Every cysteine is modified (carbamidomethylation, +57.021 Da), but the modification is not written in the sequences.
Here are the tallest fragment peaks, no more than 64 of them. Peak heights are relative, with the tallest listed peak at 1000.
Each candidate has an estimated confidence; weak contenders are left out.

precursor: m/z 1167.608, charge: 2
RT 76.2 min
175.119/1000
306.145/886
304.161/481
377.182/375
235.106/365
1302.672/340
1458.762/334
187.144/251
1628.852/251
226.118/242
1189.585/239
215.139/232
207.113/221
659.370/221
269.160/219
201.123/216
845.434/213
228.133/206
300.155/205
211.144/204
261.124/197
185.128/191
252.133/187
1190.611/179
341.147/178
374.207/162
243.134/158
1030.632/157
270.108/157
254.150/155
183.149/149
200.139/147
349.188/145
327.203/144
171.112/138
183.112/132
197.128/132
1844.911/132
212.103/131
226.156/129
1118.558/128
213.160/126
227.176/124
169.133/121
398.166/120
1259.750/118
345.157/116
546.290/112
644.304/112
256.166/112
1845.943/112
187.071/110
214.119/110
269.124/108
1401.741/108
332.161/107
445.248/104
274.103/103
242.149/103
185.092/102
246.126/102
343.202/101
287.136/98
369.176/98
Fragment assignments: 175.119 y1 | 304.161 y2 | 546.290 y4 | 659.370 y5 | 845.434 y7 | 1118.558 y9 | 1189.585 y10 | 1302.672 y11 | 1401.741 y12 | 1458.762 y13 | 1628.852 y15 | 306.145 b3 | 377.182 b4 | 287.136 y2-NH3 | 349.188 a4 | 228.133 int. GLG | 274.103 int. SEG | 300.155 int. EGL | 327.203 int. GLGV | 345.157 int. IAC
Top hit: AAYALSEGLGVIACIGELLEER (high)
Calculated monoisotopic mass: 2333.1937 Da
Bonds covered: 13 of 21
Precursor neutral mass: 2333.201 Da
Order taken from the database: A1-Y3, L5-E7, G8-L9, C14-I15, G16-E17, L19-E20

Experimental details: The proteins were cleaved with trypsin. Acquired with HCD fragmentation.